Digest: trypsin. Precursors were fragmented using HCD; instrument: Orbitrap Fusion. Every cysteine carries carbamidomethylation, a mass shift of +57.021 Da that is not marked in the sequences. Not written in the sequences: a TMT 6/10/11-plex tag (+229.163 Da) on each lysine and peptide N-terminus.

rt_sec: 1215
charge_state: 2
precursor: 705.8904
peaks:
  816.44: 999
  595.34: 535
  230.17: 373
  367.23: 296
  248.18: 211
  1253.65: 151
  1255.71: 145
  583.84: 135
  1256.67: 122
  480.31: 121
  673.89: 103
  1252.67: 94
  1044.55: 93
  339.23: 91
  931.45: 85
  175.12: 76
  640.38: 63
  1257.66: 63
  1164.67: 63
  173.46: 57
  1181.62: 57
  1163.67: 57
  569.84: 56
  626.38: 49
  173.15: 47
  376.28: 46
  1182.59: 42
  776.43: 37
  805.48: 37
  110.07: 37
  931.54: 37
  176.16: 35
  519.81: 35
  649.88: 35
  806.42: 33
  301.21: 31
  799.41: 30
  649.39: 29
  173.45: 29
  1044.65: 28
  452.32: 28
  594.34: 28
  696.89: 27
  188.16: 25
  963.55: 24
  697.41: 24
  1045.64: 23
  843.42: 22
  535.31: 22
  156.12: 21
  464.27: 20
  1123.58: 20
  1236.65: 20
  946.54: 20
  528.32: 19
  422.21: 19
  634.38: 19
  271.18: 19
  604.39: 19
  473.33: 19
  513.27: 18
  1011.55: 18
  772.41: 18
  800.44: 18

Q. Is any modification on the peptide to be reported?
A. Nope.

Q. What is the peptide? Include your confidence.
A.
  HIDPLTGCLR | 0.99

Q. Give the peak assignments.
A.
110.07,immonium H
175.12,y(1)
230.17,intact tag
271.18,y(2)-NH3
339.23,a(1)
367.23,b(1)
452.32,a(2)
480.31,b(2)
595.34,b(3)
696.89,parent-H2O++
799.41,y(7)-NH3
805.48,b(5)
816.44,y(7)
963.55,b(7)
1044.55,y(9)
1123.58,b(8)

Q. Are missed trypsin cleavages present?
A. No.

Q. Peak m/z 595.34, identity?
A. The peak at m/z 595.34 is assigned to b(3), which represents the first 3 residues (HID), charge 1+.